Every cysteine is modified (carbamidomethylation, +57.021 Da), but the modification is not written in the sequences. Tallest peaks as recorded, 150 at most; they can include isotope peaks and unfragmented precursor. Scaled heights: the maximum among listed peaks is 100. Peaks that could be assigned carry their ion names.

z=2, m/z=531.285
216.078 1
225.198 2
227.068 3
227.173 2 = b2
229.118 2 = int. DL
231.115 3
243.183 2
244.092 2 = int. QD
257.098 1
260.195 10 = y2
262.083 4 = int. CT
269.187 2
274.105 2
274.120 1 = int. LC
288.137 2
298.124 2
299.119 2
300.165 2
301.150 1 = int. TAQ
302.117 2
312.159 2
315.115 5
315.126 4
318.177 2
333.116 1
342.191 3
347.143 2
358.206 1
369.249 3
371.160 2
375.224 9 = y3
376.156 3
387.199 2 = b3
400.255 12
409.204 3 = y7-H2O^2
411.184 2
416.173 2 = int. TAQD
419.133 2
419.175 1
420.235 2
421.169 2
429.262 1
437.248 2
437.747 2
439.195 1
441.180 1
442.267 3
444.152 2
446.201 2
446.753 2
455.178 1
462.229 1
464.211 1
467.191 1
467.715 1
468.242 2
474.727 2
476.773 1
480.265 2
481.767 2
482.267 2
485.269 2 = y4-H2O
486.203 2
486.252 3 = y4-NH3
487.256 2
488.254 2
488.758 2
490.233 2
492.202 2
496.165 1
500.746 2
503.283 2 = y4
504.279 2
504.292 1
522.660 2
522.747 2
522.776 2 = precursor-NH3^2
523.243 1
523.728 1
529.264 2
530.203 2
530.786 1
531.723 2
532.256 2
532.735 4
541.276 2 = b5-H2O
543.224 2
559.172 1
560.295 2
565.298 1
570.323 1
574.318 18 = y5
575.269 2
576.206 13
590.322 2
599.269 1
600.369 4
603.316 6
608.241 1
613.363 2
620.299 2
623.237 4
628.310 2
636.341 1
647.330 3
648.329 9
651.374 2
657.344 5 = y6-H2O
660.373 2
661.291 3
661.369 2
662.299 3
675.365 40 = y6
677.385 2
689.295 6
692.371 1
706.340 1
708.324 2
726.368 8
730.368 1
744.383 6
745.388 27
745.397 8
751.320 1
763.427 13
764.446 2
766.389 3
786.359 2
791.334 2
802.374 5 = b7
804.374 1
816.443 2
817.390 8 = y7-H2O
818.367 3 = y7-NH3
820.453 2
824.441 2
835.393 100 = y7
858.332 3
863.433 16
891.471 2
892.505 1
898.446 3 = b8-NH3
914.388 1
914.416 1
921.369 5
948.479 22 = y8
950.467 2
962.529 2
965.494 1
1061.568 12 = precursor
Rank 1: LLCTAQDLK, 0.99
Mods: only the fixed ones | Formula: C45H80N12O15S | Monoisotopic mass: 1060.5587 Da | Explained intensity: 43% | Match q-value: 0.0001 | Protein's organism: Saccharomyces cerevisiae | Observed mass: 1060.555 Da | Residues the ladder does not order: L8-K9

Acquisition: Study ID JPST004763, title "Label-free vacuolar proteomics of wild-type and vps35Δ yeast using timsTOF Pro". The sample was taken from Saccharomyces cerevisiae. The sample: strain: BY4741; material: isolated vacuoles; genotype: vps35 deletion; time: stationary phase. Enzyme used for proteolysis: trypsin. Source instrument: timsTOF Pro.